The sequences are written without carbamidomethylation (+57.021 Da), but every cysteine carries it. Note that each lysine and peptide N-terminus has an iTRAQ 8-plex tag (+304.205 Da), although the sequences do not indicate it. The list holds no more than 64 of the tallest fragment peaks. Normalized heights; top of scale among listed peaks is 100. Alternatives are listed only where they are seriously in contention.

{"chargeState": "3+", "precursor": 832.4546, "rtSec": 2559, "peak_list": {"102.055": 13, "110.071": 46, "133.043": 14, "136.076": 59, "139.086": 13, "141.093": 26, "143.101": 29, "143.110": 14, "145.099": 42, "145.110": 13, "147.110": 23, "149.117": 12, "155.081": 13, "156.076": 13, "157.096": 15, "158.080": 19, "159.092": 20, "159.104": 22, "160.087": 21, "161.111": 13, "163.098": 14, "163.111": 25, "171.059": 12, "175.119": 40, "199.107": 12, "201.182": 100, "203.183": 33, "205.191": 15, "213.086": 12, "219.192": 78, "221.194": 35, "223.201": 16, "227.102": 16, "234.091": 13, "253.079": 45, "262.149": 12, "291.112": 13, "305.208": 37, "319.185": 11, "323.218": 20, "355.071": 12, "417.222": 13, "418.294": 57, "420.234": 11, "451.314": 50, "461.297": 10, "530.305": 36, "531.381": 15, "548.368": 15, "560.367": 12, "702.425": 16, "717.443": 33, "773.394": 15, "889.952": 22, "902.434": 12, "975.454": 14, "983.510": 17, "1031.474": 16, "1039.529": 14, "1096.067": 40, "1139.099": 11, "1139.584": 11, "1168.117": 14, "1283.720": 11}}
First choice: LLADKWEEEQDINQR
Confidence: very high, 99%
PTMs: only the fixed ones | Molecular formula: C95[13C]14H175N29[15N]2O35 | Calculated mass: 2494.3277 Da | Intensity explained: 21% | Bonds covered: 9 of 14 | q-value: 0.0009 | Protein match: Uncharacterized protein (C7M84_005057, A0A423TIS6) | Stretches of unproven order: A3-D4, K5-E7, Q10-D11, N13-Q14
Fragment ions: 102.055 imm. E; 159.092 imm. W; 175.119 y1; 417.222 y3; 418.294 b1; 530.305 y4; 531.381 b2; 717.443 b4; 773.394 y6; 889.952 y11²⁺; 902.434 y7; 1031.474 y8; 1039.529 y14²⁺

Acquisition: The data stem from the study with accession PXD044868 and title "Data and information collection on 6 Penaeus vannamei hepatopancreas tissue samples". The specimen is from Penaeus vannamei. The sample: material: hepatopancreas; treatment: white spot syndrome virus infection; time: 12 h post infection. Digestion: trypsin. Spectra were acquired on Q Exactive HF.